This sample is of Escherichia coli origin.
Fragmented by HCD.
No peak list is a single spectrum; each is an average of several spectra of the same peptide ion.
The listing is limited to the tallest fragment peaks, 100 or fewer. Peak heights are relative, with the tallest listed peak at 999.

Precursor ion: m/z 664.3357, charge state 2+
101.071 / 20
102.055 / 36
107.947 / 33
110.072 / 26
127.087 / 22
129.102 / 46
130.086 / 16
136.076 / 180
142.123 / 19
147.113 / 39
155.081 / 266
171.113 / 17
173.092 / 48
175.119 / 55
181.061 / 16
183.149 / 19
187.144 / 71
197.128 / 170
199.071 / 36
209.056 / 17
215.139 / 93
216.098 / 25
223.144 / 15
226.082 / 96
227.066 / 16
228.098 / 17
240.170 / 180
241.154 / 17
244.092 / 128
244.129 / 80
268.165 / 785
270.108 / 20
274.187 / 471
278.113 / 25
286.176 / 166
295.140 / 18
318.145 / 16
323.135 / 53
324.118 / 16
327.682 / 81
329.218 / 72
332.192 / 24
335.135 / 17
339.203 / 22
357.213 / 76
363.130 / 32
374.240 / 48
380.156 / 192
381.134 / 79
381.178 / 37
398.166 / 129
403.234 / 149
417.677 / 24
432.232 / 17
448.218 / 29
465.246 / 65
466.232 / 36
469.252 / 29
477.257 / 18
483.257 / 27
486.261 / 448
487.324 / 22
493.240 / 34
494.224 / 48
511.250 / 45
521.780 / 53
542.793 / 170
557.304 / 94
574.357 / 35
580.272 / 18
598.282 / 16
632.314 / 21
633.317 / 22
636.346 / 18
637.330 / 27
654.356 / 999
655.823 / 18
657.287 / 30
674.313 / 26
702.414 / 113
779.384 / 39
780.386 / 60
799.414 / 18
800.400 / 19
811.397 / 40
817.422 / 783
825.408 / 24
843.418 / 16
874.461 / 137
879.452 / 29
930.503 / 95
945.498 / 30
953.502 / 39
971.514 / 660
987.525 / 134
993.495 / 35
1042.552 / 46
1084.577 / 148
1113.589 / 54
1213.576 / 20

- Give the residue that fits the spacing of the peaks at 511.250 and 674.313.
  The two peaks differ by 163.063; this matches tyrosine (Y), residue mass 163.063.

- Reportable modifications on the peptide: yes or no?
  The answer is no.

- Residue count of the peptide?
  It has 12 residues.

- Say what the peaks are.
  y1: 175.119
y2: 274.187
y5: 557.304
y6: 654.356
y6++: 327.682
y7: 817.422
y8: 930.503
y9: 987.525
y10: 1084.577
y10++: 542.793
b2: 244.092
b4: 398.166
b5: 511.250
b6: 674.313
y6-H2O: 636.346
y6-NH3: 637.330
y7-H2O: 799.414
y7-NH3: 800.400
b2-H2O: 226.082
b2-NH3: 227.066
b3-H2O: 323.135
b3-NH3: 324.118
b4-H2O: 380.156
b5-H2O: 493.240
b5-NH3: 494.224
b6-NH3: 657.287
a1: 102.055
a2: 216.098
a5: 483.257
prec-NH3++: 655.823
internal PG-CO: 127.087
internal PG: 155.081
internal GI: 171.113
internal PGI: 268.165
internal PPAD: 381.178
imm Y: 136.076

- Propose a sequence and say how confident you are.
  ENPGIYPPADVR
Confidence in the match: firm

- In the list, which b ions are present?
  b2, b4, b5 and b6.

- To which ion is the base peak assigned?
  The peak at m/z 654.356 is the ion y6, which here means the last 6 residues (PPADVR), charge 1+.